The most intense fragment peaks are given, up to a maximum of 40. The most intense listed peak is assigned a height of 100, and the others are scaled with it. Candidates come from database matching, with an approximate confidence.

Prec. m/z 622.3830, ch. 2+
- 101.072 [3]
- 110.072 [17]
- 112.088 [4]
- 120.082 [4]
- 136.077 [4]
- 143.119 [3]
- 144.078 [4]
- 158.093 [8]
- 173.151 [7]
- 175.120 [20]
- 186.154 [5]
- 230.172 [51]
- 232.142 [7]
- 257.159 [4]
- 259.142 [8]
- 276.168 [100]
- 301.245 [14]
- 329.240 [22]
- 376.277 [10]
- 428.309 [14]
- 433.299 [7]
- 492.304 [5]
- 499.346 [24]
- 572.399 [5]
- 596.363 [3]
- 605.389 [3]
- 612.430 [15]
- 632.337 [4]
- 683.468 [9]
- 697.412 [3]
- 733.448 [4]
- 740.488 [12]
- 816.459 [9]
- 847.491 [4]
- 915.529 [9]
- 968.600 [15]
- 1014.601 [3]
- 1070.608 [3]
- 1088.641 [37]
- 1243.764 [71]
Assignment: [TMT6plex]-VVAIAGIDTR (prob. 99%)
Chemical formula: C52[13C]4H99N14[15N]O16
Monoisotopic mass: 1242.7499 Da
Mass error: +1.3 ppm
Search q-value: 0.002
Taxon: Cupriavidus necator
Residues the ladder does not order: I7-D8
Fragment matches:
276.168  y2+
1243.764  precursor+
230.172  whole tag
499.346  b3+
329.240  b1+
175.120  y1+
968.600  b8+
612.430  b4+
301.245  a1+
428.309  b2+
740.488  b6+
915.529  y9+
816.459  y8+
683.468  b5+
158.093  y1-NH3+
259.142  y2-NH3+
112.088  imm R-NH3
632.337  y6+

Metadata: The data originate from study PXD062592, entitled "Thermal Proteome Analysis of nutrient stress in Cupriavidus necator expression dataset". The specimen is from Cupriavidus necator H16. The sample: strain: H16; material: cells. Proteins were subjected to digestion with trypsin. Source instrument: Q Exactive. The peak lists were processed by MaxQuant, which moves fragments of known charge to their 1+ m/z.